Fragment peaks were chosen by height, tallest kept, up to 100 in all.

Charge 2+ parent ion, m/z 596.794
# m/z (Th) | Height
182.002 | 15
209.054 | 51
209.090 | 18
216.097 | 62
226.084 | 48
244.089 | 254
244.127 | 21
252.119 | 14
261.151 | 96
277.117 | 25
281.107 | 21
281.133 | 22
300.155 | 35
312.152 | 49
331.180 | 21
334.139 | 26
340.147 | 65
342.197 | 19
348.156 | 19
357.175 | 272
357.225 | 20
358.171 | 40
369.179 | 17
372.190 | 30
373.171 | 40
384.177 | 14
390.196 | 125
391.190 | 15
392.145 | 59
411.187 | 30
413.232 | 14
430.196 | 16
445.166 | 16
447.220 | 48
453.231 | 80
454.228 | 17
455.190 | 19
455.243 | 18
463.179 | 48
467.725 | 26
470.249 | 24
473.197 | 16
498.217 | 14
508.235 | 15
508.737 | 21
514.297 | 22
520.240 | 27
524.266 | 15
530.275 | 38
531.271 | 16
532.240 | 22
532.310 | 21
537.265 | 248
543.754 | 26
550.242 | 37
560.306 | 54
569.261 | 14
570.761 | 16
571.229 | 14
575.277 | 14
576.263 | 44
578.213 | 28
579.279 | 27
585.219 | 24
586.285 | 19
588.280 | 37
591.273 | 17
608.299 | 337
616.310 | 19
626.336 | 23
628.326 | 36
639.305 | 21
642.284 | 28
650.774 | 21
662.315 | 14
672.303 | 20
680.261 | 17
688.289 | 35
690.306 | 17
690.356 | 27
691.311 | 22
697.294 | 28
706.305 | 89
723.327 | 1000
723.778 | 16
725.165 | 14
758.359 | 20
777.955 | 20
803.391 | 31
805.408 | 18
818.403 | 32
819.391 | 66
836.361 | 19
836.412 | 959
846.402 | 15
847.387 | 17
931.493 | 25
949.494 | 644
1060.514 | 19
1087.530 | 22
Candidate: DQLLDAFENK (99%)
Matched intensity: 76%
Protein match: Portal protein (11, Q9B0B0)
Species: Mycobacterium phage
Order not shown by the fragments: D1-Q2, N9-K10
Ion assignments: a2 216.097, b2-H2O 226.084, b2 244.089, y2-NH3 244.127, y2 261.151, int FE 277.117, int LDA 300.155, int DAF 334.139, b3-NH3 340.147, int AFE 348.156, b3 357.175, y3-H2O 372.190, y3-NH3 373.171, y3 390.196, int LDAF 447.220, b4-NH3 453.231, int DAFE 463.179, y4-NH3 520.240, y9-H2O^2 530.275, y4 537.265, precursor-NH3^2 588.280, y5-NH3 591.273, y5 608.299, y6-NH3 706.305, y6 723.327, b7 803.391, y7-H2O 818.403, y7-NH3 819.391, y7 836.412, y8-H2O 931.493, y8 949.494, y9-NH3 1060.514

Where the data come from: Sample from Mycobacterium phage Bxb1. The sample: material: purified phage particles; extract: SDS lysate, S-trap tryptic digest. Enzyme used for proteolysis: trypsin. Instrument | timsTOF Pro 2.